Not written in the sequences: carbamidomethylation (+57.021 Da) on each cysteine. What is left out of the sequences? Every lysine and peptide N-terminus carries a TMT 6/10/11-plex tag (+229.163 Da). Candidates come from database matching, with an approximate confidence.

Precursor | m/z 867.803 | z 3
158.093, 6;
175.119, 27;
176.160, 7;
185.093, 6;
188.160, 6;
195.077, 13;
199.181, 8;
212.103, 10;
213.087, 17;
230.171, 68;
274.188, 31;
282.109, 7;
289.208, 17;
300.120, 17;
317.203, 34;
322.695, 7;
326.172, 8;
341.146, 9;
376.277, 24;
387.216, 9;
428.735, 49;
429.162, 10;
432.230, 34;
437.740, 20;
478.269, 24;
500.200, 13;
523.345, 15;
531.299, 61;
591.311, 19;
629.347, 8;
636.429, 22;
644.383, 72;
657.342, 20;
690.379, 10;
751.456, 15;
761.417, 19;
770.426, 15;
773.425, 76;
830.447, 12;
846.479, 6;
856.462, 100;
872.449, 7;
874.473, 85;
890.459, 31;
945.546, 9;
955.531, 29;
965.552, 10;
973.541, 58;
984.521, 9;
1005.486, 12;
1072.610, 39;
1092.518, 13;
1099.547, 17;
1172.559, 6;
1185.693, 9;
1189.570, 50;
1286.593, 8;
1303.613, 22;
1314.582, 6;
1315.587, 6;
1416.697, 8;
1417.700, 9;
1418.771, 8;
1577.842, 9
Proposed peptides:
1. SDVLETVVLINPSDEAVSTEVR | very high, 99%
Modifications: only the fixed ones | Molecular formula: C109[13C]4H190N27[15N]O41 | Matched intensity: 73% | Bond coverage: 19 of 21 | Organism: Mus musculus | Precursor neutral mass: 2600.387 Da | Order not shown by the fragments: S18-E20
Fragment assignments: y(1)-NH3 at 158.093, y(1) at 175.119, internal-PS at 185.093, internal-NP at 212.103, cleaved tag at 230.171, y(2) at 274.188, internal-PSD-H2O at 282.109, a(1) at 289.208, internal-PSD at 300.120, b(1) at 317.203, internal-PSDE at 429.162, b(2) at 432.230, internal-PSDEA at 500.200, b(3) at 531.299, y(5) at 591.311, b(4) at 644.383, y(6) at 690.379, y(7) at 761.417, b(5) at 773.425, a(6) at 846.479, b(6)-H2O at 856.462, y(8)-H2O at 872.449, b(6) at 874.473, y(8) at 890.459, a(7) at 945.546, b(7)-H2O at 955.531, b(7) at 973.541, y(9) at 1005.486, b(8) at 1072.610, y(10) at 1092.518, b(9) at 1185.693, y(11) at 1189.570, y(12)-NH3 at 1286.593, y(12) at 1303.613, y(13) at 1416.697, y(13) M+1 at 1417.700

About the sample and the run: organism=Mus musculus. Sample conditions: material: spinal cord, Triton X-100 insoluble fraction; extract: 0.5% Triton X-100 insoluble fraction. Digestion: trypsin. Acquisition was done on Orbitrap Fusion Lumos.